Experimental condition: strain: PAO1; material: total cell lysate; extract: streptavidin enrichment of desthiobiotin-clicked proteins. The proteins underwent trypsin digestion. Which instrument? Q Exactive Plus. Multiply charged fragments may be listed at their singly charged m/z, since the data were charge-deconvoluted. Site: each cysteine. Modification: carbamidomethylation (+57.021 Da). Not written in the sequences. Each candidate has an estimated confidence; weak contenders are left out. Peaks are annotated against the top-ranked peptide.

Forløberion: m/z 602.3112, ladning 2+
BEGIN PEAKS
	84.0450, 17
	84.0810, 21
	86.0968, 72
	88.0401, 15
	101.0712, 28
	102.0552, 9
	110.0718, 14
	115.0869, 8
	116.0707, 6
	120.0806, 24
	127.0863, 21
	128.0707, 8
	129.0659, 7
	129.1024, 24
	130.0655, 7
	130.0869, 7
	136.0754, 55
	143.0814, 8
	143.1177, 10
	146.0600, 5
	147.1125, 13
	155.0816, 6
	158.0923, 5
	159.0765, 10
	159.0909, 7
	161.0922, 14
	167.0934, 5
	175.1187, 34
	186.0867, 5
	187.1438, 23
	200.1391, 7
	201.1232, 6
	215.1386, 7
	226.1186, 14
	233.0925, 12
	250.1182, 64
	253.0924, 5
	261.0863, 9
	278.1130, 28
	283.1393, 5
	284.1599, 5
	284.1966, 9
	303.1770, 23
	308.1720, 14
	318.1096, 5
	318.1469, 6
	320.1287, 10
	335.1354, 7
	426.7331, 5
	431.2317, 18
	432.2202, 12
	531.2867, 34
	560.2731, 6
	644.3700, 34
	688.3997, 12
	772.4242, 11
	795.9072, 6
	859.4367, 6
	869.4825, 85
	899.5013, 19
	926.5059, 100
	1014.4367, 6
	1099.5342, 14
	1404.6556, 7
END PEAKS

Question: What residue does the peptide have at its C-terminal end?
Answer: It is arginine (R).

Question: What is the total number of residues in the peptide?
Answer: Peptide length = 10 residues.

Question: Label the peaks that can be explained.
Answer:
175.1187 y1
303.1770 y2
432.2202 y3
531.2867 y4
644.3700 y5
772.4242 y6
869.4825 y7
926.5059 y8
278.1130 b2
335.1354 b3
158.0923 y1-NH3
426.7331 y7-NH3 2+
261.0863 b2-NH3
318.1096 b3-NH3
250.1182 a2
127.0863 internal GP-CO
155.0816 internal GP
226.1186 internal PQ
283.1393 internal GPQ
318.1469 internal YGP
84.0450 E-H2O immonium
86.0968 L/I immonium
101.0712 Q immonium
102.0552 E immonium
136.0754 Y immonium

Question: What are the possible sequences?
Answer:
* NYGPQIVEQR | 0.99

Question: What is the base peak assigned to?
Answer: The peak at m/z 926.5059 is the ion y8, which here means the last 8 residues (GPQIVEQR), charge 1+.

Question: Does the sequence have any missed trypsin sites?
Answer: No.

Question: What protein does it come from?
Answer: NAD(P)-dependent oxidoreductase (GNQ48_23960, A0A0C6EZM1), residues 216 to 225 (shared; other genes: 4).

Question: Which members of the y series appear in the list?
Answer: y1, y2, y3, y4, y5, y6, y7 and y8.